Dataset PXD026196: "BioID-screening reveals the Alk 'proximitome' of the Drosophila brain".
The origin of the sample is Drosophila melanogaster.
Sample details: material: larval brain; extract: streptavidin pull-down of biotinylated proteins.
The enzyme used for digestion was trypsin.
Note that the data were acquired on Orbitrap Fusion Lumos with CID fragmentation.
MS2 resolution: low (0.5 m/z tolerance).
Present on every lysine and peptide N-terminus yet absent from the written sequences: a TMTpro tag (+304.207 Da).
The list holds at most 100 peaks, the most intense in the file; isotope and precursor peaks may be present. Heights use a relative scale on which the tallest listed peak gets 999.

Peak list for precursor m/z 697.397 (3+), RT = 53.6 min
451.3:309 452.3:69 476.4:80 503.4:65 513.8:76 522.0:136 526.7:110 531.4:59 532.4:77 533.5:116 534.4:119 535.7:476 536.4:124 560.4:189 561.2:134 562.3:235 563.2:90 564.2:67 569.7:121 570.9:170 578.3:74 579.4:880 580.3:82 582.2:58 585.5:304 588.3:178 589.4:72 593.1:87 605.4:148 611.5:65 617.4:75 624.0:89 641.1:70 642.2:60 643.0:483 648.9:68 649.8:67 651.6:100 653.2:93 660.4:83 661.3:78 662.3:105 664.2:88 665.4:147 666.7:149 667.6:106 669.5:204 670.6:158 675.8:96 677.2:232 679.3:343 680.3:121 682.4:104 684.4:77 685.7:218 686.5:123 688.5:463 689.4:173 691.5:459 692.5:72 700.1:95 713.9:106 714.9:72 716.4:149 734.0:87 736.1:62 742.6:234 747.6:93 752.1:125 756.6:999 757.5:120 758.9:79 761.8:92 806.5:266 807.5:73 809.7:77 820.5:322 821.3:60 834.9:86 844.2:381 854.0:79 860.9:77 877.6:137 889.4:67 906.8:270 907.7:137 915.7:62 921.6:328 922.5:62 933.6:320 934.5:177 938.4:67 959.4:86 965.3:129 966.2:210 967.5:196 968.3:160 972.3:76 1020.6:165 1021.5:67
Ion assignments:
y(1)	451.3
y(1) isotope	452.3
b(7)^2+	535.7
y(2)-NH3	562.3
y(2)-NH3 isotope	563.2
y(2)	579.4
y(2) isotope	580.3
b(8)^2+	585.5
b(9)^2+	643.0
b(3)	662.3
b(10)^2+	700.1
b(11)^2+	756.6
y(4)	806.5
y(4) isotope	807.5
b(12)^2+ or b(5)	820.5
y(12)^2+	844.2
y(5)	921.6
y(5) isotope	922.5
b(6)	933.6
b(6) isotope	934.5
y(6)	1020.6
y(6) isotope	1021.5
Best match: VEEGTLHVDNIQK
Estimated confidence: secure
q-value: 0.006
Precursor neutral mass: 2089.169 Da